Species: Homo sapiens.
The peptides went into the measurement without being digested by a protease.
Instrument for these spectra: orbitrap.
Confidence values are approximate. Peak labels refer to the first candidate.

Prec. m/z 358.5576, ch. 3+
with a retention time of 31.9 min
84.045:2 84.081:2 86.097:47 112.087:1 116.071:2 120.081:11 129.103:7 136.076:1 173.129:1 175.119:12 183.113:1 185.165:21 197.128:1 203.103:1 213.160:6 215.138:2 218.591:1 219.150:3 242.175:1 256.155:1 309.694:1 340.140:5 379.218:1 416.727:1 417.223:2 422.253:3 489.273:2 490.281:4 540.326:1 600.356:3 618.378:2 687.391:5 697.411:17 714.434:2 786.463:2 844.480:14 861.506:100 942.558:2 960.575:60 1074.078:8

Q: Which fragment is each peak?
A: 175.119: y1 +R | 714.434: y6 | 861.506: y7 +F | 960.575: y8 +V | 213.160: b2 +IV | 600.356: y5-NH3 | 697.411: y6-NH3 | 844.480: y7-NH3 | 422.253: y7-H2O++ | 942.558: y8-H2O | 185.165: a2 | 540.326: int. PSRAK | 84.081: imm(K-NH3) | 86.097: imm(L/I) | 112.087: imm(R-NH3) | 120.081: imm(F)

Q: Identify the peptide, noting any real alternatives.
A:
1) IVFPSRAKR 0.95

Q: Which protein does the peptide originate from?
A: Stalled ribosome sensor GCN1 (GCN1, Q92616), residues 126 to 134.